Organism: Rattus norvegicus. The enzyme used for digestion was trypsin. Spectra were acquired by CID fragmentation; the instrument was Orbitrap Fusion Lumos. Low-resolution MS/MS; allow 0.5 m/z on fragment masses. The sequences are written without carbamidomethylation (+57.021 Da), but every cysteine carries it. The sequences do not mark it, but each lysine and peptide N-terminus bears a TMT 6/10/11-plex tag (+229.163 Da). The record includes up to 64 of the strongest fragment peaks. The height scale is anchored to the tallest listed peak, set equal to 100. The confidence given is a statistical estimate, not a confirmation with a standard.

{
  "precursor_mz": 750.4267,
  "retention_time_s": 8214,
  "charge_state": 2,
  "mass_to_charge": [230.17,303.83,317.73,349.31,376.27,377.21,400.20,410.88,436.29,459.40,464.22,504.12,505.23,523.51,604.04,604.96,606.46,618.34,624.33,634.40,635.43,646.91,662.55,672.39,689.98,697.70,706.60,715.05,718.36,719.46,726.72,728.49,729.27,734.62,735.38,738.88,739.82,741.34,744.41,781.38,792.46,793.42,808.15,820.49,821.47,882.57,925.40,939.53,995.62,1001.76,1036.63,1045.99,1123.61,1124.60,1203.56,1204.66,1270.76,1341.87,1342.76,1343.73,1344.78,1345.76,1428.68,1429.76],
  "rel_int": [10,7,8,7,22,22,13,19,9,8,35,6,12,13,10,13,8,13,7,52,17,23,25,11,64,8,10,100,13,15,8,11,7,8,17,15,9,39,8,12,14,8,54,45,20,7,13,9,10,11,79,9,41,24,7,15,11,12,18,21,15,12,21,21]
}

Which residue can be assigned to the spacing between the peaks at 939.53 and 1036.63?
Taking the difference yields 97.10, in agreement with proline (P), residue mass 97.05.

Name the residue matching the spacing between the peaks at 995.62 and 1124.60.
Gap: 128.98 | Match: glutamate (E) | Residue mass: 129.04

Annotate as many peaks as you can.
376.27 [y1], 505.23 [y2], 719.46 [y4], 939.53 [y6], 1036.63 [y7], 1123.61 [y8], 377.21 [b1], 464.22 [b2], 781.38 [b5], 995.62 [b7], 1124.60 [b8], 349.31 [a1], 436.29 [a2], 618.34 [b4 or y3], 741.34 [precursor-18(2+)]

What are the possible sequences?
FSPGYTIEK (99%)

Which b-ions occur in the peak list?
b1, b2, b5, b7 and b8.

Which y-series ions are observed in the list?
y1, y2, y4, y6, y7 and y8.

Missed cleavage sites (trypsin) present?
No missed sites.

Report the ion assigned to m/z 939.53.
mz=939.53; ion=y6; description=the last 6 residues (GYTIEK), charge 1+